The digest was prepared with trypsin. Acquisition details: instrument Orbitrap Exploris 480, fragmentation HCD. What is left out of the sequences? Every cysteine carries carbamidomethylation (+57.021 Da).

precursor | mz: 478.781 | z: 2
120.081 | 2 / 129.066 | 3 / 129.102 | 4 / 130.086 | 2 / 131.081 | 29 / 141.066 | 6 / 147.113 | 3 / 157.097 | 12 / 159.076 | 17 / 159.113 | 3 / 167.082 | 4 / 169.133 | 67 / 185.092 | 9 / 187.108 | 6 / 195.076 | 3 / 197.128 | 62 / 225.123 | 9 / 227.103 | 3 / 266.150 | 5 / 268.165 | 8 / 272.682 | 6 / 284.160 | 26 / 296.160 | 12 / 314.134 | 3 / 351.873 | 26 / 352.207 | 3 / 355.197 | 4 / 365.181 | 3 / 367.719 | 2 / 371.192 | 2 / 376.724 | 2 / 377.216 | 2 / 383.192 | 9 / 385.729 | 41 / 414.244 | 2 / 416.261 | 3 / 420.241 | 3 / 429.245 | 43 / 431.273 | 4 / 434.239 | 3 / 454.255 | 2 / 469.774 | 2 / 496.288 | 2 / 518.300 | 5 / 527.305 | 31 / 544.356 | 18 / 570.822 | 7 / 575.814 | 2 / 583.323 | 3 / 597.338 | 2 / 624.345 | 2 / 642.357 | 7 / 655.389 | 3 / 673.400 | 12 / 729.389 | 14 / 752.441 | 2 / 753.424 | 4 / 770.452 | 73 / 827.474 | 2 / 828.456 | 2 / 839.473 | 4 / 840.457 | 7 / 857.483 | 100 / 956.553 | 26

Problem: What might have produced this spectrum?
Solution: VSPELRQK [0.99]

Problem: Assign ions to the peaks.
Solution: y(1)-H2O (129.102), y(1)-NH3 (130.086), y(1) (147.113), int(SP-CO) (157.097), a(2) (159.113), int(SP-H2O) (167.082), int(SP) (185.092), b(2) (187.108), int(PE) (227.103), b(3)-H2O (266.150), y(4)^2 (272.682), b(3) (284.160), int(SPE) (314.134), y(6)-H2O^2 (376.724), y(6)-NH3^2 (377.216), y(6)^2 (385.729), y(3)-NH3 (414.244), y(7)-H2O^2 (420.241), y(7)^2 (429.245), y(3) (431.273), prec-H2O^2 (469.774), int(PELR) (496.288), y(4) (544.356), int(PELRQ) (624.345), y(5)-H2O (655.389), y(5) (673.400), y(6)-H2O (752.441), y(6)-NH3 (753.424), y(6) (770.452), y(7)-H2O (839.473), y(7)-NH3 (840.457), y(7) (857.483), prec (956.553)

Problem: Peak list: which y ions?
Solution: y1, y3, y4, y5, y6 and y7.

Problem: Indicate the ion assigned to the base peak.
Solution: The signal at m/z 857.483 corresponds to y(7), namely the last 7 residues (SPELRQK), charge 1+.

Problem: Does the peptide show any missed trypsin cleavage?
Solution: Uncut after R6; total 1.